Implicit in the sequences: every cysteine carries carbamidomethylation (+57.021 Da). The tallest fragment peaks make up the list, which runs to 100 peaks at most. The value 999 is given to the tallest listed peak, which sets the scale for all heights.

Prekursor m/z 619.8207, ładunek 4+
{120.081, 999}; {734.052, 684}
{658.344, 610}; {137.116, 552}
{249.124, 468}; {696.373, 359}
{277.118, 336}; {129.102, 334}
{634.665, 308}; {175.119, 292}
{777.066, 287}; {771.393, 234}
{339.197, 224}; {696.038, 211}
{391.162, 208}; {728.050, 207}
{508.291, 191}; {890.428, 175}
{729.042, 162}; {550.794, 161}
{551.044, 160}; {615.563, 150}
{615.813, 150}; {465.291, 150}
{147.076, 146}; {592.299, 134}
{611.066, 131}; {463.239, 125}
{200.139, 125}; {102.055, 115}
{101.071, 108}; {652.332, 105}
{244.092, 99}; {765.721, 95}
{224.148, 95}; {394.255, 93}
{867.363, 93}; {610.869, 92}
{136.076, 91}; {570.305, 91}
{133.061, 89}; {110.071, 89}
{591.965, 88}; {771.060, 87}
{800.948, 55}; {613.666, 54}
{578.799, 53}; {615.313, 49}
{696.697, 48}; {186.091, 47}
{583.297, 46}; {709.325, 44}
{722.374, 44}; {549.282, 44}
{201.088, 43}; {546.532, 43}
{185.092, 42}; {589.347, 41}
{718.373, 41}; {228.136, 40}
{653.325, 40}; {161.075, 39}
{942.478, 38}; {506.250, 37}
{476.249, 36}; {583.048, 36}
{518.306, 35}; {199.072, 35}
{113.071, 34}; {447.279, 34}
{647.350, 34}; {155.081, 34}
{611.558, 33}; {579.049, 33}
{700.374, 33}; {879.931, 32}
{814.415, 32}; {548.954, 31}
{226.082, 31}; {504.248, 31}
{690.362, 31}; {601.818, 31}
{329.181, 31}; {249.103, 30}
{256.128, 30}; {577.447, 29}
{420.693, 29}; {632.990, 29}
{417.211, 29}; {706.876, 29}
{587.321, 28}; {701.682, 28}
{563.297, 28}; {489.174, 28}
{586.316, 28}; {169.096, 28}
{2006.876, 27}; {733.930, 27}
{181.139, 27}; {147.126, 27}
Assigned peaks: immonium Q 101.07; immonium E 102.06; immonium F 120.08; y1 175.12; internal AK 200.14; internal AE 201.09; internal EN-H2O 226.08; internal NL 228.14; internal EN 244.09; a2 249.12; b2 277.12; internal AKE 329.18; y8(3+) 339.20; b3 391.16; y11(3+) 463.24; a4 476.25; b4 504.25; y12(3+) 506.25; y8(2+) 508.29; y13(3+) 548.95; y18(4+) 550.79; y18(4+) isotope 551.04; y19(4+) 583.05; y19(4+) isotope 583.30; b14(3+) 591.97; b14(3+) isotope 592.30; p-H2O(4+) 615.31; p-NH3(4+) 615.56; p-NH3(4+) isotope 615.81; b15(3+) 634.67; b16(3+) 658.34; y17(3+) 696.04; y17(3+) isotope 696.37; y18(3+) 734.05; y19(3+) 777.07; b7-H2O 814.42
Ranking:
* FENLAKEKEQEDRRKAEAER (prob. 0.99)
Mods: none | Formula: C103H170N34O37 | Error: +2.9 ppm | Explained intensity: 60% | Protein's organism: Homo sapiens | Measured neutral mass: 2475.254 Da | Residues the ladder does not order: A5-E7, Q10-D12, E17-E19

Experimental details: The sample originates from Homo sapiens. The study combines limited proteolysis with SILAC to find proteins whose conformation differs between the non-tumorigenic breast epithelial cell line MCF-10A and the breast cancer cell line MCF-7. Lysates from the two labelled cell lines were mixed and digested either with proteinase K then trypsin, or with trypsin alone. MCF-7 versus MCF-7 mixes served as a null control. Sample details: strain: MCF-7; material: cell lysate; method: SILAC, Q Exactive; silac pair: MCF-7 vs MCF-7 control. Dissociation method: HCD.